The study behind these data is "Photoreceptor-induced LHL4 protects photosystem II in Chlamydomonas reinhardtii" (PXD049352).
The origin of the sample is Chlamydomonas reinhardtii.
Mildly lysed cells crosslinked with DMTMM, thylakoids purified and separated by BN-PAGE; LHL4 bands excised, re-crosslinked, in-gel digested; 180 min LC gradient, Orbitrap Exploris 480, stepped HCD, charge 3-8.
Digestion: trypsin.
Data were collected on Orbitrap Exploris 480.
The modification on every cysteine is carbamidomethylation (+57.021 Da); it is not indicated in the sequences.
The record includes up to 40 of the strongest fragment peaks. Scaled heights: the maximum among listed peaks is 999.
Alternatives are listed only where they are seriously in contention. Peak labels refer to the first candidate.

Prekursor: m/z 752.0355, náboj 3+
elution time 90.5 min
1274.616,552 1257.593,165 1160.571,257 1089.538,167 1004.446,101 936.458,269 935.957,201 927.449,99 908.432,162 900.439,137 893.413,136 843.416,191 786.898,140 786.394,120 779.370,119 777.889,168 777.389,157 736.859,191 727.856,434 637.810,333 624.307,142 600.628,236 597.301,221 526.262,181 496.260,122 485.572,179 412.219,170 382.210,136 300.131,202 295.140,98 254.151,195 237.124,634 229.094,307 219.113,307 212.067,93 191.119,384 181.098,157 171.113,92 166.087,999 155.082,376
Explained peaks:
m/z 166.09: y1
m/z 237.12: y2
m/z 1274.62: b12
m/z 727.86: b14-H2O^2
m/z 155.08: b2
m/z 637.81: b12^2
m/z 219.11: y2-H2O
m/z 229.09: internal NN
m/z 936.46: b18^2 isotope
m/z 1160.57: b11
m/z 597.30: internal PTVNNA
m/z 300.13: internal NNA
m/z 935.96: b18^2
m/z 254.15: b3
m/z 843.42: b16^2
m/z 736.86: b14^2
m/z 526.26: internal PTVNN
m/z 412.22: internal NPTV
m/z 777.89: b15-NH3^2
m/z 1089.54: b10
m/z 1257.59: b12-NH3
m/z 777.39: b15-H2O^2
m/z 786.90: b15^2 isotope
m/z 900.44: b17^2
m/z 382.21: b4
m/z 786.39: b15^2
m/z 927.45: b18-NH3^2
Candidates: {"GPVQNLDDHLANPTVNNAFAF": 0.99}
Intensity explained: 78%; Measured neutral mass: 2253.085 Da; Specificity: one end was not made by the enzyme